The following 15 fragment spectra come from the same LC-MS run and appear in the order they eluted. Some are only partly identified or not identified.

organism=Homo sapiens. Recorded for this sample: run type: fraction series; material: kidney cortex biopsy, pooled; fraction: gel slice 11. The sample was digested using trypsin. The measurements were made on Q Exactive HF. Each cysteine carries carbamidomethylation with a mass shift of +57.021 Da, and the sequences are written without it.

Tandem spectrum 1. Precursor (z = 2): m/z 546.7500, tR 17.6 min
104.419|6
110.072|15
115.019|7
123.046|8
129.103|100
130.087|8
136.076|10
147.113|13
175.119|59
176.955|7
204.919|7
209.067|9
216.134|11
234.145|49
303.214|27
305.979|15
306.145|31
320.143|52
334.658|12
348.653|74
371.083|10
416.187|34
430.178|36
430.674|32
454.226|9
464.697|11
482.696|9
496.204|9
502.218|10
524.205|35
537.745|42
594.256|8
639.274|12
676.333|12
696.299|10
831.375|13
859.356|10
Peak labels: 129.103 = y1-H2O | 348.653 = b7^2 | 320.143 = b6^2 | 234.145 = y2 | 537.745 = p-H2O^2 | 430.178 = b8^2 | 110.072 = immonium H | 147.113 = y1 | 639.274 = b6 | 464.697 = b9-H2O^2 | 216.134 = y2-H2O | 136.076 = immonium Y | 696.299 = b7 | 859.356 = b8 | 502.218 = b5 | 454.226 = y4 | 130.087 = y1-NH3
Assignment: RACGGHGYSK, 45%
Precursor neutral mass: 1091.485 Da

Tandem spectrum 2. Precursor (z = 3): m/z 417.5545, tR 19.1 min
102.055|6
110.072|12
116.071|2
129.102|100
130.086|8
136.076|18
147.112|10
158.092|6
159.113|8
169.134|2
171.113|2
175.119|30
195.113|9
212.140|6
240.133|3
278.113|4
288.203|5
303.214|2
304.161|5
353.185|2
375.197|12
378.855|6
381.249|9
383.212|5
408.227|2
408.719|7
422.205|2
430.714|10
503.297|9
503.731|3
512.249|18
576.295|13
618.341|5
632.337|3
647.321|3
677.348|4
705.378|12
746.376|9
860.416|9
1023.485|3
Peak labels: 175.119 = y1 | 136.076 = immonium Y | 512.249 = y8^2 | 576.295 = y9^2 | 375.197 = y3 | 430.714 = y7^2 | 860.416 = y7 | 503.297 = y4 | 746.376 = y6 | 158.092 = y1-NH3 | 102.055 = immonium E | 304.161 = y2 | 1023.485 = y8 | 503.731 = y8-NH3^2 | 632.337 = y5 | 422.205 = y7-NH3^2
Assignment: VKYNNEKAER, 99%
Mods: none; Matched intensity: 40%; Species: Homo sapiens; Precursor neutral mass: 1249.642 Da

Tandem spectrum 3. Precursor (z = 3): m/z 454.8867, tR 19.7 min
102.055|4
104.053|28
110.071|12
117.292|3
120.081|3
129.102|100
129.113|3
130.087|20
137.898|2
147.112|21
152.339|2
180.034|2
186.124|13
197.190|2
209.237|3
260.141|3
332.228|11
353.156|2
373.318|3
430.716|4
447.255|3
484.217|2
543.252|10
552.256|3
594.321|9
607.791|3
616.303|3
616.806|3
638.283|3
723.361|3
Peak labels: 129.102 = y1-H2O | 104.053 = immonium M | 147.112 = y1 | 130.087 = y1-NH3 | 186.124 = internal GK | 110.071 = immonium H | 332.228 = y3 | 543.252 = y9-H2O^2 | 594.321 = y5 | 430.716 = y7^2 | 102.055 = immonium E | 607.791 = y10-NH3^2 | 552.256 = y9^2 | 447.255 = y4 | 723.361 = y6 | 120.081 = immonium F | 260.141 = b2 | 616.806 = y10^2 M+1 | 616.303 = y10^2
Assignment: MKENHEFDGKK, 99%
Mods: none; Matched intensity: 90%; Species: Homo sapiens; Precursor neutral mass: 1361.638 Da

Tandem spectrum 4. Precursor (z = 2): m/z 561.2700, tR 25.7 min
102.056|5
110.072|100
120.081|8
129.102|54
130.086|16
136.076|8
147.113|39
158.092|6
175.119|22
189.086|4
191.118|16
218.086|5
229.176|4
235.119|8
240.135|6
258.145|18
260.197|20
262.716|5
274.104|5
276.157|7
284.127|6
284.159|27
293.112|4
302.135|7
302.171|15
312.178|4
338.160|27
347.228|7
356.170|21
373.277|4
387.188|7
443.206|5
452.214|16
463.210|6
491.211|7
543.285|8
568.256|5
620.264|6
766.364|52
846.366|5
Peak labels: 110.072 = immonium H | 129.102 = y1-H2O | 766.364 = y6 | 147.113 = y1 | 338.160 = b3-H2O | 356.170 = b3 | 258.145 = y2-H2O | 130.086 = y1-NH3 | 452.214 = y7^2 | 191.118 = a2 | 235.119 = internal HP | 136.076 = immonium Y | 120.081 = immonium F | 276.157 = y2 | 491.211 = internal PTYE | 387.188 = y3-H2O | 568.256 = y4 | 102.056 = immonium E | 443.206 = y7-H2O^2 | 846.366 = b7 | 293.112 = internal YE
Assignment: AFHPTYEEK, 80%
Precursor neutral mass: 1120.525 Da

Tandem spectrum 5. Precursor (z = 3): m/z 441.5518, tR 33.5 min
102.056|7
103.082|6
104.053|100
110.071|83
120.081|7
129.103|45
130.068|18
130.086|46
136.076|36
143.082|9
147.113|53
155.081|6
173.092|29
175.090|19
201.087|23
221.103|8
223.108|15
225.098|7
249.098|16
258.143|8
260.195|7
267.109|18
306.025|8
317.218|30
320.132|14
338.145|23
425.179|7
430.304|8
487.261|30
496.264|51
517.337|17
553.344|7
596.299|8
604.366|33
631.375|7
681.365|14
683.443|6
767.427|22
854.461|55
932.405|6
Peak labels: 104.053 = immonium M | 110.071 = immonium H | 854.461 = y8 | 147.113 = y1 | 496.264 = y9^2 | 130.086 = y1-NH3 | 129.103 = y1-H2O | 136.076 = immonium Y | 604.366 = y6 | 317.218 = y3 | 487.261 = y9-H2O^2 | 173.092 = internal AE-CO | 201.087 = internal AE | 338.145 = internal AEH | 767.427 = y7 | 175.090 = a2 | 267.109 = internal EH | 517.337 = y5 | 249.098 = internal EH-H2O | 430.304 = y4 | 596.299 = y11^2 | 258.143 = internal SLG | 260.195 = y2 | 102.056 = immonium E | 425.179 = internal AEHS | 225.098 = internal HS
Assignment: MAEHSYSSLGLK, 99%
Mods: none; Matched intensity: 86%; Precursor neutral mass: 1321.634 Da

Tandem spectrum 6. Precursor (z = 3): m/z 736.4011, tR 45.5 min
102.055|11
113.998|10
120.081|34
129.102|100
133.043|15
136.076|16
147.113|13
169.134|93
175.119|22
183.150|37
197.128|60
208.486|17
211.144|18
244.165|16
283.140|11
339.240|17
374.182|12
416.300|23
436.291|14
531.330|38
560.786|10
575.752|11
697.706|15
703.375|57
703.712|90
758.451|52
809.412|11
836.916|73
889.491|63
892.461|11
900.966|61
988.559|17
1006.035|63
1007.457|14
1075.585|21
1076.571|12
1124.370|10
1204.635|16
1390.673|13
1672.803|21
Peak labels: 169.134 = a2 | 703.712 = y19^3 M+1 | 836.916 = y15^2 | 1006.035 = y18^2 | 889.491 = y7 | 900.966 = y16^2 | 197.128 = b2 | 703.375 = y19^3 | 758.451 = y6 | 531.330 = y4 | 183.150 = internal PI-CO | 416.300 = y3 | 175.119 = y1 | 1075.585 = y9 | 211.144 = internal PI | 988.559 = y8 | 339.240 = internal PIK | 1204.635 = y10 | 436.291 = internal PPIK | 892.461 = y16-NH3^2 | 283.140 = internal PNA | 102.055 = immonium E
Assignment: VPPIKPNAGEESVMNLDKLR, 99%
Mods: none; Matched intensity: 71%; Species: Homo sapiens; Precursor neutral mass: 2206.181 Da

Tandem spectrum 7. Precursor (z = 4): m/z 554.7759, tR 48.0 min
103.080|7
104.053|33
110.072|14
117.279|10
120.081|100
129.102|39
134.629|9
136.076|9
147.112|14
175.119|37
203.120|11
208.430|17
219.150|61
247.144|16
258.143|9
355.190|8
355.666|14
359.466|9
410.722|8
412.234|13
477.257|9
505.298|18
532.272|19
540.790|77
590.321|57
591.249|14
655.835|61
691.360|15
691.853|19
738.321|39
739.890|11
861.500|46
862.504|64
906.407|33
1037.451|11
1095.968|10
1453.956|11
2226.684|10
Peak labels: 120.081 = immonium F | 540.790 = y9^2 | 655.835 = y11^2 | 590.321 = y10^2 | 738.321 = b6 | 175.119 = y1 | 906.407 = b8 | 104.053 = immonium M | 532.272 = y9-NH3^2 | 691.360 = y12^2 | 591.249 = b5 | 110.072 = immonium H | 412.234 = y7^2 | 1037.451 = b9 | 739.890 = y13^2
Assignment: DGFRDFPAMVQELHQGGRR, 90%
Mods: none; Matched intensity: 55%; Species: Homo sapiens; Precursor neutral mass: 2215.074 Da

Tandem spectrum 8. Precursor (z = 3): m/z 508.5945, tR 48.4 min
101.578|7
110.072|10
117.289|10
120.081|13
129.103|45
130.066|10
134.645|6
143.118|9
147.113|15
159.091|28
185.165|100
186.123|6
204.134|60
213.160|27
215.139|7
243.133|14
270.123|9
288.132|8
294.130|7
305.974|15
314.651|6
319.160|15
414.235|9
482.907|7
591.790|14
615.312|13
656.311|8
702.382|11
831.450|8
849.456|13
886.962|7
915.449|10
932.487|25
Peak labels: 185.165 = a2 | 204.134 = y2 | 129.103 = y1-H2O | 159.091 = immonium W | 213.160 = b2 | 147.113 = y1 | 319.160 = y3 | 243.133 = internal LE | 591.790 = y9^2 | 120.081 = immonium F | 849.456 = y7 | 702.382 = y6 | 414.235 = y4-H2O | 656.311 = y10^2 | 831.450 = y7-H2O | 215.139 = internal LE-CO | 186.123 = y2-H2O
Assignment: VLEWM[+15.9949]FNRIDGK, 99%
Mods: oxidation on M5; Matched intensity: 71%; Species: Homo sapiens; Precursor neutral mass: 1522.762 Da

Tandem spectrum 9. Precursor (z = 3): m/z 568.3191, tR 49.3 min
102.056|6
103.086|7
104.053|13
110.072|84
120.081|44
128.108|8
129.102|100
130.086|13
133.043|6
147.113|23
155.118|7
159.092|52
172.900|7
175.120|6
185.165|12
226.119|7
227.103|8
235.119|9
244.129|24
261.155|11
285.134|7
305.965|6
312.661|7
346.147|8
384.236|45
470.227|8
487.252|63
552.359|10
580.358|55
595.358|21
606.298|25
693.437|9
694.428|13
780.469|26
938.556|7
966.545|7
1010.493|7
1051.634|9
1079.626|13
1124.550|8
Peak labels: 129.102 = y1-H2O | 110.072 = immonium H | 487.252 = y4 | 580.358 = b5 | 159.092 = immonium W | 384.236 = b3 | 780.469 = b7 | 606.298 = y5-H2O | 244.129 = y4^2 | 147.113 = y1 | 1079.626 = b9 | 130.086 = y1-NH3 | 261.155 = y2 | 552.359 = a5 | 235.119 = internal HP | 693.437 = b6 | 1051.634 = a9 | 227.103 = internal PE | 470.227 = y4-NH3 | 966.545 = b8 | 312.661 = y5^2 | 938.556 = a8 | 1010.493 = y8 | 102.056 = immonium E
Assignment: NRIPVLSWIHPENK, 99%
Mods: none; Matched intensity: 77%; Species: Homo sapiens; Precursor neutral mass: 1701.935 Da

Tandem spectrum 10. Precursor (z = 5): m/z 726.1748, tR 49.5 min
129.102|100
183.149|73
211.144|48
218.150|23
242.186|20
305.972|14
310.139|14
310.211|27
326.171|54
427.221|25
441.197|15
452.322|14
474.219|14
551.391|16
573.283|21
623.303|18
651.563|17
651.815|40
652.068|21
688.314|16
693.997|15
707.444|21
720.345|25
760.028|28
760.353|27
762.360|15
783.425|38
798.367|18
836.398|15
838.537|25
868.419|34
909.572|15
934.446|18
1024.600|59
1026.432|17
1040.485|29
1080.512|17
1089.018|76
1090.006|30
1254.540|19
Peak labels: 129.102 = y1-H2O | 1089.018 = y20^2 | 183.149 = internal IP-CO | 1024.600 = b10 | 326.171 = internal DPL | 211.144 = internal IP | 868.419 = y24^3 | 1040.485 = y19^2 | 760.028 = y21^3 | 310.211 = internal PIV | 427.221 = internal PLDT | 838.537 = b8 | 218.150 = y2 | 573.283 = y5 | 707.444 = b7-H2O | 242.186 = b2 | 1254.540 = y11 | 623.303 = y17^3 | 934.446 = y17^2 | 798.367 = y22^3 | 1080.512 = y20-NH3^2 | 1026.432 = y9 | 551.391 = b5 | 688.314 = y6 | 441.197 = internal DPLD | 693.997 = y19^3 | 909.572 = b9 | 762.360 = y14^2 | 452.322 = b4 | 310.139 = internal PPD
Assignment: KIPIVSSLADPLDTPPDSKEGIVVESNHDSHMAK, 99%
Mods: none; Matched intensity: 79%; Species: Homo sapiens; Precursor neutral mass: 3625.838 Da

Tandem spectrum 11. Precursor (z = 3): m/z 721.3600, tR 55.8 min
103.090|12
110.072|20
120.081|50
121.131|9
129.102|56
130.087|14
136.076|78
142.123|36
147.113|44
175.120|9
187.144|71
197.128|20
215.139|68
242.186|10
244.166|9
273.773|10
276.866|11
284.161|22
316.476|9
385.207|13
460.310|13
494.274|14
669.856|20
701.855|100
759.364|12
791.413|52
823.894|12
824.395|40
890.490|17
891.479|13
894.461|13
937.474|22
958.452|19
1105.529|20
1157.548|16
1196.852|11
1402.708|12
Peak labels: 701.855 = y12^2 | 187.144 = a2 | 215.139 = b2 | 129.102 = y1-H2O | 120.081 = immonium F | 147.113 = y1 | 284.161 = b3-H2O | 1105.529 = y9 | 669.856 = y12-CH4SO^2 | 110.072 = immonium H | 197.128 = b2-H2O | 958.452 = y8 | 130.087 = y1-NH3 | 894.461 = y8-CH4SO | 385.207 = b4-H2O | 823.894 = y14^2 | 759.364 = y13^2 | 1402.708 = y12 | 242.186 = y2-H2O
Assignment: ITSTIEDPSIFGHVEEM[+15.9949]LK, 90%
Mods: oxidation on M17; Matched intensity: 61%; Species: Homo sapiens; Precursor neutral mass: 2161.058 Da

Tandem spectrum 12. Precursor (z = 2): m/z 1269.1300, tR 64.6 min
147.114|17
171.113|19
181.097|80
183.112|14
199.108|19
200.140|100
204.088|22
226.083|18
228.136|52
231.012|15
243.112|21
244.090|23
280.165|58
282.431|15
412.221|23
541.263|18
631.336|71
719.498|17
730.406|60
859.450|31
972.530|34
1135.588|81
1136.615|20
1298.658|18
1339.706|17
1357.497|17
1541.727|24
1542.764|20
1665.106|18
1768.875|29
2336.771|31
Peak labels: -
Assignment: no confident match
Precursor neutral mass: 2536.245 Da
Several fragments fit a peptide of similar m/z: NIPTVNENLENYYLEVNQLEK [z=2] - 147.114 = y1 | 228.136 = b2 | 730.406 = y6 | 859.450 = y7 | 972.530 = y8 | 1298.658 = y10 | 1768.875 = y14

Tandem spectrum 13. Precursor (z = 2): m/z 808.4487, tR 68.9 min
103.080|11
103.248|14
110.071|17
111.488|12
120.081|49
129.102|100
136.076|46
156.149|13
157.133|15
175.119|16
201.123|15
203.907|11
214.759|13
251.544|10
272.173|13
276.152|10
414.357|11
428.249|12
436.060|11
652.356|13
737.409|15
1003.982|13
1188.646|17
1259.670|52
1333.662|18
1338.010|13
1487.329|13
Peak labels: 1259.670 = y10 | 120.081 = immonium F | 1188.646 = y9 | 175.119 = y1 | 201.123 = a2 | 272.173 = y2 | 428.249 = b4
Assignment: DIKAEELFLWVPR, 90%
Mods: none; Matched intensity: 31%; Species: Homo sapiens; Precursor neutral mass: 1614.883 Da

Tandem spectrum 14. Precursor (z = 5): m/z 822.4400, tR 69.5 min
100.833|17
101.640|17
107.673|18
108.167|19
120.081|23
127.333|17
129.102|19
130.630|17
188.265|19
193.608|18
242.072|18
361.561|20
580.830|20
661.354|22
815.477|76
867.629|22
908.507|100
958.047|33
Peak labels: -
Assignment: not identified
Precursor neutral mass: 4107.164 Da

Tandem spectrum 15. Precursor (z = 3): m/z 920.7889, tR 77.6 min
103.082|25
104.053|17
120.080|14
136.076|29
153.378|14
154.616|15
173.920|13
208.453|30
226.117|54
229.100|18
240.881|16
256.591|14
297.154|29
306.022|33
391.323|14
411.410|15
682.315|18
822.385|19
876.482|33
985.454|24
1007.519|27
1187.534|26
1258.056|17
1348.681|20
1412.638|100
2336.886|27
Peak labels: 1412.638 = y12 | 226.117 = internal PQ | 876.482 = b8 | 297.154 = internal PQA | 136.076 = immonium Y | 1007.519 = b9 | 1187.534 = y10 | 985.454 = y8 | 1348.681 = b12 | 822.385 = y7 | 229.100 = internal MP | 104.053 = immonium M
Assignment: KGDTVVIYMPMIPQAMYTMLACAR, 90%
Mods: only the fixed ones; Matched intensity: 60%; Species: Homo sapiens; Precursor neutral mass: 2759.345 Da